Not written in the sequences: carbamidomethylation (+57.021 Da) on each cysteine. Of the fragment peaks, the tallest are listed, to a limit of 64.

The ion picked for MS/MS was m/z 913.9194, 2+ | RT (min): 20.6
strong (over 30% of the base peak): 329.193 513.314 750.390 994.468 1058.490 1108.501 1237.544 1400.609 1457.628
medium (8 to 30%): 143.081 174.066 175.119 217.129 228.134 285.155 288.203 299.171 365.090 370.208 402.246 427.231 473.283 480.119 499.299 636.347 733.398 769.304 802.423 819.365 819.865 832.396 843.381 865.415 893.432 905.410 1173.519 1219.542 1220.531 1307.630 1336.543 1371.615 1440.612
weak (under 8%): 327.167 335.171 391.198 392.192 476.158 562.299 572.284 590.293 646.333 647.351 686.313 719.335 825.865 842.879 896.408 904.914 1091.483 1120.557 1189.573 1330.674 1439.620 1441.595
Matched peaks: y12 = 1457.63, y9 = 1108.50, y10 = 1237.54, y11 = 1400.61, y6 = 750.39, y7 = 865.42, y4 = 473.28, y1 = 175.12, y3 = 402.25, b4 = 370.21, internal-NI = 228.13, y5 = 636.35, internal-ANI = 299.17, precursor-NH3++ = 905.41, y2 = 288.20, b12-H2O = 1336.54, b5 = 427.23, y12-NH3 = 1440.61, y10-H2O = 1219.54, precursor-H2O++ = 904.91, a6 = 562.30, b6 = 590.29, y9-NH3 = 1091.48, y12-H2O = 1439.62, b7 = 719.34, b6-H2O = 572.28
Candidate: [Acetyl]-AAGKGYENEDNYANIR
Reliability: high, 95%
PTMs: acetylation on the N-terminus | Theoretical neutral mass: 1825.8231 Da | Cleavages seen: 11 of 15 | Protein's organism: Homo sapiens | Order not shown by the fragments: A1-K4, N8-E9

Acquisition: Sample from Homo sapiens. A COFRADIC protocol is applied to enrich ubiquitinated peptides from a native human Jurkat cell lysate and map endogenous ubiquitination sites without tagged ubiquitin or remnant antibodies. A single lysate was processed and its COFRADIC fractions were analysed separately by LC-MS/MS. The sample: run type: fraction series; strain: Jurkat; material: cell lysate; extract: ubiquitinated peptides (COFRADIC enrichment); method: Q Exactive. The digestion used trypsin. Note that fragmentation was by HCD.